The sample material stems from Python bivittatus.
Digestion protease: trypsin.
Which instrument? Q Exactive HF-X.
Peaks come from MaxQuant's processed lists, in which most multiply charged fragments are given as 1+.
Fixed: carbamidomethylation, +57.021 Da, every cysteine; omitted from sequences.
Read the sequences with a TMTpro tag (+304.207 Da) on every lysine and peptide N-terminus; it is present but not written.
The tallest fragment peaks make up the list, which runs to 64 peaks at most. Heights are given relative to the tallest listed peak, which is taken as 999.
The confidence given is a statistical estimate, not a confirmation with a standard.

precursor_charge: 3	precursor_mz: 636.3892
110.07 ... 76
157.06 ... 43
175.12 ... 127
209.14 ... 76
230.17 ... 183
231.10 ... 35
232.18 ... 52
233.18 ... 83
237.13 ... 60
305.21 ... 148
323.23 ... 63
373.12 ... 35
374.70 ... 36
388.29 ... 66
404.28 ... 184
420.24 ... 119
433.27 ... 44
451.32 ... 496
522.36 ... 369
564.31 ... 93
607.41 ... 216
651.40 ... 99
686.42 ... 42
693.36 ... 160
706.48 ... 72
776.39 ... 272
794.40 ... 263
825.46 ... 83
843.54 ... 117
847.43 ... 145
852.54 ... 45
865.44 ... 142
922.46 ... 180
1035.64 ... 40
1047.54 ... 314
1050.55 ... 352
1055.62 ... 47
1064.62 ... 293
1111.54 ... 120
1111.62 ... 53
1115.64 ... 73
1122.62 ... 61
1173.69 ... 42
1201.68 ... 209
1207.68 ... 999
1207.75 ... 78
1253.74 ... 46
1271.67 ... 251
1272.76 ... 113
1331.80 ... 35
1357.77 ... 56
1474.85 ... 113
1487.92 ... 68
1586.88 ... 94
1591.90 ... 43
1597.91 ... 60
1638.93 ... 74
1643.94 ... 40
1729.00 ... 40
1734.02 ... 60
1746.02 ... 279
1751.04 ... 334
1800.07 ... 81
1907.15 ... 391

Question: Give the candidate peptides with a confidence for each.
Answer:
- DKPDHVGVK (prob. 0.99)

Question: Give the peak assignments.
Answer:
- y1, 451.32
- y3, 607.41
- y4, 706.48
- y5, 843.54
- y7, 1055.62
- y8, 1487.92
- b1, 420.24
- b2, 852.54
- b4, 1064.62
- b5, 1201.68
- b7, 1357.77
- a5, 1173.69
- prec, 1907.15
- Imm-H, 110.07
- tag ion, 305.21

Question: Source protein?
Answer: Iron-sulfur cluster assembly 1 homolog, mitochondrial (ISCA1, A0A9F2QWU5), residues 41 to 49.

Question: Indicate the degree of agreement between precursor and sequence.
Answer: Theoretical m/z 636.3892; mass error 0.0 ppm.

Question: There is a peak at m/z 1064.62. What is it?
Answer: m/z 1064.62 is labelled b4, which refers to the first 4 residues (DKPD), charge 1+.